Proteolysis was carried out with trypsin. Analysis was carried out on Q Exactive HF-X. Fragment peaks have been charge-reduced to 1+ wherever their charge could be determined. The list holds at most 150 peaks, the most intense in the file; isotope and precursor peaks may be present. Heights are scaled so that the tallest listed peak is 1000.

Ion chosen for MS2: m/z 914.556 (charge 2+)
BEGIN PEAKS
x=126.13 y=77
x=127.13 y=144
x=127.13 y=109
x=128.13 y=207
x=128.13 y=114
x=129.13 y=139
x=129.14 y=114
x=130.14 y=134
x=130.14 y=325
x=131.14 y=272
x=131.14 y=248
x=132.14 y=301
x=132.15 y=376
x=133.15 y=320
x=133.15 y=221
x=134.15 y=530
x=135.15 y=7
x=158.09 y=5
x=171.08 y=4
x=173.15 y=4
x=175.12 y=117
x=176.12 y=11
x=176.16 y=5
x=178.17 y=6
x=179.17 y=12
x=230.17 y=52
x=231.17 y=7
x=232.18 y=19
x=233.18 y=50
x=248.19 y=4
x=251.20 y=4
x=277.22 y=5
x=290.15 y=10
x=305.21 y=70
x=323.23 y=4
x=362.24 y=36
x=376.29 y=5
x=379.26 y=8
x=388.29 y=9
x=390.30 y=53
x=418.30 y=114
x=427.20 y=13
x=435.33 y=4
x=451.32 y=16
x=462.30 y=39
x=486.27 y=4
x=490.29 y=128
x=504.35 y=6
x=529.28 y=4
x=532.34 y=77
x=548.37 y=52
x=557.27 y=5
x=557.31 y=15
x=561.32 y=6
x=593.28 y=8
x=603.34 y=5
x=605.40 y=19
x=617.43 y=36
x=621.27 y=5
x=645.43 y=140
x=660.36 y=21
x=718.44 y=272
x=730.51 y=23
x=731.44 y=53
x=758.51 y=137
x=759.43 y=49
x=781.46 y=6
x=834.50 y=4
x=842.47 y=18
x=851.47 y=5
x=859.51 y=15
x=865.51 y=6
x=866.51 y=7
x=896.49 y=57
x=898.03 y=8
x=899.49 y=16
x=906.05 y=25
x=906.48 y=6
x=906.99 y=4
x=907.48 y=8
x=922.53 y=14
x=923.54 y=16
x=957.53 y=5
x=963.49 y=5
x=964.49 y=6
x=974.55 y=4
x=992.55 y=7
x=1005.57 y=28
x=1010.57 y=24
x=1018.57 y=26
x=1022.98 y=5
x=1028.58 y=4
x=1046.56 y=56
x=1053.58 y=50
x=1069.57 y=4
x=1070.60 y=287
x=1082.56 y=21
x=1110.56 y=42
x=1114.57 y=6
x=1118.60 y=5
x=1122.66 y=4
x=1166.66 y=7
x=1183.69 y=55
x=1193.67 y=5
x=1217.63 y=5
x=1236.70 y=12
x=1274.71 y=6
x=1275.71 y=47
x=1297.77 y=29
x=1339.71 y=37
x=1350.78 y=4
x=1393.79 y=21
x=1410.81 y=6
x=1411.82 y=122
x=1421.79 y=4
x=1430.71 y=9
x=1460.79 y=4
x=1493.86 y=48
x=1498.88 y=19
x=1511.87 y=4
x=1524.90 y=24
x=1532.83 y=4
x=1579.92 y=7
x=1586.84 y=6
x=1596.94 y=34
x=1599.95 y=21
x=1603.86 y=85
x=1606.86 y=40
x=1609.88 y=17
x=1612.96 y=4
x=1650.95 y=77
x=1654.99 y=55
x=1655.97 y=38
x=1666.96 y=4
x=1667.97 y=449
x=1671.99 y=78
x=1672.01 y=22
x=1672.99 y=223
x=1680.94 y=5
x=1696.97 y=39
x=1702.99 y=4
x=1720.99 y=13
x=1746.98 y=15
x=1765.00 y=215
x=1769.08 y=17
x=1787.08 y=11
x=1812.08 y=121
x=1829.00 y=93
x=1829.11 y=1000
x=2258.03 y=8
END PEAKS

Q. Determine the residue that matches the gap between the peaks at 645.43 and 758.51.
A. The interval measures 113.08 and matches leucine or isoleucine (L/I), residue mass 113.08.

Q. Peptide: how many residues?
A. It has 10 residues.

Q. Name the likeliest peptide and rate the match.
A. [+304.2071]-INLIPNK[+304.2071]HDR - 0.99

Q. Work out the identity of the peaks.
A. [(126.13, "reporter"), (127.13, "reporter"), (127.13, "reporter"), (128.13, "reporter"), (128.13, "reporter"), (129.13, "reporter"), (129.14, "reporter"), (130.14, "reporter"), (130.14, "reporter"), (131.14, "reporter"), (131.14, "reporter"), (132.14, "reporter"), (132.15, "reporter"), (133.15, "reporter"), (133.15, "reporter"), (134.15, "reporter"), (135.15, "reporter"), (158.09, "y1-NH3"), (175.12, "y1"), (176.12, "y1 M+1"), (290.15, "y2"), (305.21, "tag ion"), (390.30, "a1"), (418.30, "b1"), (427.20, "y3"), (504.35, "a2"), (532.34, "b2"), (617.43, "a3"), (645.43, "b3"), (730.51, "a4"), (758.51, "b4"), (781.46, "internal PNK[+304.2071]H"), (859.51, "y4"), (896.49, "internal PNK[+304.2071]HD"), (1053.58, "y6-NH3"), (1070.60, "y6"), (1166.66, "y7-NH3"), (1183.69, "y7"), (1393.79, "y9-NH3"), (1410.81, "y9")]

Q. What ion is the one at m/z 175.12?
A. At m/z 175.12 the ion is y1, which denotes the last residue (R), charge 1+.

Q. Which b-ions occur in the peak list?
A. b1, b2, b3 and b4.

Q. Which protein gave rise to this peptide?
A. Heat shock protein HSP 90-alpha (HSP90AA1, A0A9F2WCM8), residues 77 to 86.